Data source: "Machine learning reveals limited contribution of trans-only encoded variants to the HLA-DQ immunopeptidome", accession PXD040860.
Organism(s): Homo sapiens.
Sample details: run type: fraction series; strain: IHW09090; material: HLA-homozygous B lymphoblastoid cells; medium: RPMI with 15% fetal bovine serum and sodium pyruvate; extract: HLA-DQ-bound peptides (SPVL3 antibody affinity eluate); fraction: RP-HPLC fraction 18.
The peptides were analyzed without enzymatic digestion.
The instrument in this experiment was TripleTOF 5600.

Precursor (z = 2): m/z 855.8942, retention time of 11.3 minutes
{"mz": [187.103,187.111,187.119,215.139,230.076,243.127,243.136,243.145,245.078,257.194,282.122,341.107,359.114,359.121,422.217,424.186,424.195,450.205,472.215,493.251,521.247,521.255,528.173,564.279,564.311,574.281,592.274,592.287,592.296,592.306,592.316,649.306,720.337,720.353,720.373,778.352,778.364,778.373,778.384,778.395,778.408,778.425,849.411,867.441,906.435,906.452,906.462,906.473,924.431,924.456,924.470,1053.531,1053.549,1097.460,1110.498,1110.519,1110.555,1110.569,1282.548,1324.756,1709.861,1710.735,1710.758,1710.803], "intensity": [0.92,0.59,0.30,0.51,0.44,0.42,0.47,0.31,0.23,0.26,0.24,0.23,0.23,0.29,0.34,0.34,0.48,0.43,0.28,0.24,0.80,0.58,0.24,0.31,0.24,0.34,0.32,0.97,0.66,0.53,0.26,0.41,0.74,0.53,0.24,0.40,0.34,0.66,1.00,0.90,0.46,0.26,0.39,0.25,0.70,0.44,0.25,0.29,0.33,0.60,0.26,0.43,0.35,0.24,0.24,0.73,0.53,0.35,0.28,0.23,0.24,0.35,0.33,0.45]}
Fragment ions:
* 187.111 = y2
* 778.384 = y9
* 849.411 = y10
* 906.435 = y11
* 1053.531 = y12
* 1110.519 = y13
* 243.136 = b2
* 592.287 = y7-H2O
* 215.139 = a2
* 282.122 = internal GSH
* 341.107 = internal END-H2O
* 359.121 = internal END
* 521.247 = internal PAGSHA
Top hit: IENDEGFGAPAGSHAAPA
Posterior probability: 90%
Molecular formula: C73H107N21O27
Monoisotopic mass: 1709.7645 Da
Error: +5.4 ppm
Matched intensity: 27%
Bond coverage: 7 of 17
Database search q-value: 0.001
From protein: Clathrin light chain B (CLTB, P09497)
Protein's organism: Homo sapiens
Measured neutral mass: 1709.774 Da
Residues whose order the peaks leave open: I1-E2, N3-E5, P10-A16, P17-A18